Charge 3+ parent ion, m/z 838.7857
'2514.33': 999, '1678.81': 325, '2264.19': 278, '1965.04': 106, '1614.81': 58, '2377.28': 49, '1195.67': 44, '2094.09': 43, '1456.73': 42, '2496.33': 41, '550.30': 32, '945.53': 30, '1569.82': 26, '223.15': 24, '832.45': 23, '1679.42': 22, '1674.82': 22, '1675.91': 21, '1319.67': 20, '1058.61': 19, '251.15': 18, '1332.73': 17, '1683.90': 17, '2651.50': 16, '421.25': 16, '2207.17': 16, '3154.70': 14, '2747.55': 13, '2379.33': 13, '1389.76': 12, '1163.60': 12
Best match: HIGIEPSLATYHHIIHLFYPR
Conf.: 0.99
PTMs: none; Matched intensity: 75%; Bond coverage: 10 of 20; Source protein: Small ribosomal subunit protein mS39 (Ptcd3, Q14C51); Protein positions: 361-381; Taxon: Mus musculus; Order taken from the database: P6-Y11, H16-R21
Annotation: {"832.45": "y_6", "945.53": "y_7", "1058.61": "y_8", "1195.67": "y_9", "1332.73": "y_10", "1965.04": "y_16", "2094.09": "y_17", "2207.17": "y_18", "2264.19": "y_19", "2377.28": "y_20", "251.15": "b_2", "421.25": "b_4", "550.30": "b_5", "1319.67": "b_12", "1456.73": "b_13", "1569.82": "b_14", "223.15": "a_2", "2514.33": "parent"}

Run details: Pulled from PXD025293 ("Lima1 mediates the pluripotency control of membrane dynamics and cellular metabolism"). Sampled organism(s): Mus musculus. Recorded for this sample: treatment: proximity-dependent biotinylation of Lima1 interactors; extract: anti-biotin antibody enrichment of biotinylated peptides. Enzyme: trypsin. Tandem mass spectra were obtained on timsTOF Pro. Multiply charged fragments may be listed at their singly charged m/z, since the data were charge-deconvoluted.